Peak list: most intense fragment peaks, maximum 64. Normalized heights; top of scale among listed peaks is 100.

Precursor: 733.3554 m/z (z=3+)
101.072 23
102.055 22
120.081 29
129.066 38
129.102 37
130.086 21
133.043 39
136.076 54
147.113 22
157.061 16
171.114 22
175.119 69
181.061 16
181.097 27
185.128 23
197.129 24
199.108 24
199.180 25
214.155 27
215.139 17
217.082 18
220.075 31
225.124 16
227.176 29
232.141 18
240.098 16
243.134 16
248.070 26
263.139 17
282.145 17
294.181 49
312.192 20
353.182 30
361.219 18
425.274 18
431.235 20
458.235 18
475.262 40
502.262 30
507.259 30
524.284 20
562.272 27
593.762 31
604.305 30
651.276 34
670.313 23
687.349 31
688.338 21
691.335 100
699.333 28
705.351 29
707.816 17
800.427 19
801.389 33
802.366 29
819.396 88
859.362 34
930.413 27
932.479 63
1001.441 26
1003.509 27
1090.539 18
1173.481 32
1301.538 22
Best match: QIGAATYIEC[Carbamidomethyl]SALQSENSVR isolated at M+1 (90%)
Modified residues: carbamidomethylation on C10
Theoretical neutral mass: 2196.0481 Da
Intensity explained: 58%
Bonds covered: 10 of 19
Taxon: Homo sapiens
Observed mass: 2197.044 Da (M+1 peak)
Stretches of unproven order: Q1-Y7, I8-C10, S18-V19
Fragment assignments: a1 (101.07); Imm-E (102.06); GA internal (129.07); Imm-C(cam) (133.04); Imm-Y (136.08); IG internal (171.11); y1 (175.12); AL internal (185.13); a2 (214.16); IE-CO internal (215.14); SE internal (217.08); C[Carbamidomethyl]S-CO internal (220.08); b2-NH3 (225.12); IE internal (243.13); C[Carbamidomethyl]S internal (248.07); b3-NH3 (282.15); b4-NH3 (353.18); y3 (361.22); y4-NH3 (458.24); y4 (475.26); y9++ (502.26); b6-H2O (524.28); y5 (604.31); b7-H2O (687.35); y6 (691.34); b7 (705.35); b8-H2O (800.43); y7-H2O (801.39); y7-NH3 (802.37); y7 (819.40); y8 (932.48); y9 (1003.51); y10 (1090.54)

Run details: Material from Homo sapiens was analysed. Recorded for this sample: material: primary fibroblasts; treatment: interleukin 1-beta; extract: cytoplasmic fraction; method: Q Exactive, data-dependent, label-free. Peptides were produced with trypsin as the protease. MS2 fragmentation method: HCD.